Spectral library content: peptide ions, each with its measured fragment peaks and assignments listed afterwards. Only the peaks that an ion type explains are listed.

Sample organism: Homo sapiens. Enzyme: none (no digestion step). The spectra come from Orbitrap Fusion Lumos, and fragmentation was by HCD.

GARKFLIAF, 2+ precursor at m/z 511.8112
120.081 362 Imm-F
166.086 810 y1
237.123 734 y2
271.664 64 b5-H2O++
285.168 53 b3
328.205 47 b6-H2O++
337.211 315 b6++
393.753 513 b7++
413.262 89 b4
420.265 42 b8-H2O++
429.272 354 b8++
532.332 53 a5
542.318 37 b5-H2O
560.331 204 b5
645.421 232 a6
656.392 45 b6-NH3
673.415 959 b6
758.504 464 a7
786.499 999 b7
829.544 110 a8
857.537 297 b8
Confidence in the match: high